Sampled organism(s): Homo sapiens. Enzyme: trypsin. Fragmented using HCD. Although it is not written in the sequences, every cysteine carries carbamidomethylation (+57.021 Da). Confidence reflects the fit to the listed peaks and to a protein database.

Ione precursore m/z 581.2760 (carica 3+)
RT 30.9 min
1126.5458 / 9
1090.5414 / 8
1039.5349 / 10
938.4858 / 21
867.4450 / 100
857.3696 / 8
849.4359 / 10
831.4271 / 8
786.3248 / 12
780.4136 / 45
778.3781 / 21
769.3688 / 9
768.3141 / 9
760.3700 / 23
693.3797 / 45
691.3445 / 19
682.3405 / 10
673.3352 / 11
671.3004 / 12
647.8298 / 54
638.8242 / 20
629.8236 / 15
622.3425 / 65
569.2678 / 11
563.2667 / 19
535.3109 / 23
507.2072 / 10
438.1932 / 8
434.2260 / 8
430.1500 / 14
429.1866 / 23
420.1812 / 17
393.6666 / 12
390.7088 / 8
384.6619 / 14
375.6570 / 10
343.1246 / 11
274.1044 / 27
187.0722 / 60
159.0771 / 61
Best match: DASSSPASTASSASSTSLK (very high)
Calculated monoisotopic mass: 1740.8014 Da
Error: +2.8 ppm
Share of listed intensity explained: 74%
Protein match: Transducin-like enhancer protein 1 (TLE1, Q04724)
Position in protein: 282-300
Taxon: Homo sapiens
Observed mass: 1740.806 Da
Ion assignments:
1126.5458 / 9 (?)
1090.5414 / 8 (?)
1039.5349 / 10 (y11)
938.4858 / 21 (y10)
867.4450 / 100 (y9)
857.3696 / 8 (b10-18)
849.4359 / 10 (y9-18)
831.4271 / 8 (?)
786.3248 / 12 (b9-18)
780.4136 / 45 (y8)
778.3781 / 21 (y17(2+))
769.3688 / 9 (y17-18(2+))
768.3141 / 9 (?)
760.3700 / 23 (?)
693.3797 / 45 (y7)
691.3445 / 19 (y15(2+))
682.3405 / 10 (y15-18(2+))
673.3352 / 11 (?)
671.3004 / 12 (?)
647.8298 / 54 (y14(2+))
638.8242 / 20 (y14-18(2+))
629.8236 / 15 (?)
622.3425 / 65 (y6)
569.2678 / 11 (?)
563.2667 / 19 (?)
535.3109 / 23 (y5)
507.2072 / 10 (?)
438.1932 / 8 (?)
434.2260 / 8 (y9(2+))
430.1500 / 14 (?)
429.1866 / 23 (?)
420.1812 / 17 (?)
393.6666 / 12 (?)
390.7088 / 8 (y8(2+))
384.6619 / 14 (?)
375.6570 / 10 (?)
343.1246 / 11 (b4-18)
274.1044 / 27 (b3)
187.0722 / 60 (b2)
159.0771 / 61 (a2)